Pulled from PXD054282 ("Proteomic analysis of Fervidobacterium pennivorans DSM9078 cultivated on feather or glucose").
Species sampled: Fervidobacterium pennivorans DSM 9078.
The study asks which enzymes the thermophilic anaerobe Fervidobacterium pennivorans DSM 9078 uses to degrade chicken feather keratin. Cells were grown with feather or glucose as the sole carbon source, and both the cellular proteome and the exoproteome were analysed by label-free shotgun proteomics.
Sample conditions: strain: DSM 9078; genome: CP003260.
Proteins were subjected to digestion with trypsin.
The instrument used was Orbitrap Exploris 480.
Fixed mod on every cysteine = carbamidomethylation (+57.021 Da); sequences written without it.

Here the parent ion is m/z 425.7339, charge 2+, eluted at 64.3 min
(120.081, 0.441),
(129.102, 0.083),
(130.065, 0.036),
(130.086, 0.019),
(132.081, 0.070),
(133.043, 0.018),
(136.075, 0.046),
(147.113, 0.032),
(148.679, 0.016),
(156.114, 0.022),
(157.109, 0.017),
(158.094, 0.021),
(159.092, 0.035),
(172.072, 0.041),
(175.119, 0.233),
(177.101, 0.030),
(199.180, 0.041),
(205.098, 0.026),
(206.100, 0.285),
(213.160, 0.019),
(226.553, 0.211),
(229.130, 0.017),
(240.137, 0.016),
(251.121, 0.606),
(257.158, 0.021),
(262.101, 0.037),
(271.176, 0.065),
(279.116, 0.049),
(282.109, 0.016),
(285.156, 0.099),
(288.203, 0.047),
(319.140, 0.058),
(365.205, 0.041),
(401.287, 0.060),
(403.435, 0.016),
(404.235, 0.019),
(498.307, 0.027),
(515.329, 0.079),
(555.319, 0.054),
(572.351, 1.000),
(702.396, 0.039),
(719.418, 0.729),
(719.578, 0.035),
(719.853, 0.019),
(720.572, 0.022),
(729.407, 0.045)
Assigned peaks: 175.119 (y1 +R), 288.203 (y2 +L), 401.287 (y3 +L), 515.329 (y4 +N), 572.351 (y5 +G), 719.418 (y6 +F), 279.116 (b2 +MF), 157.109 (y1-18), 158.094 (y1-17), 271.176 (y2-17), 498.307 (y4-17), 555.319 (y5-17), 702.396 (y6-17), 251.121 (a2), 172.072 (GN internal), 177.101 (FG-28 internal), 205.098 (FG internal), 285.156 (GNL internal), 319.140 (FGN internal), 120.081 (imm F)
Assignment: MFGNLLR
ID confidence: firm, 99%
Error: +0.2 ppm
Matched intensity: 75%
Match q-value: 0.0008
Peptide ends: one end was not made by the enzyme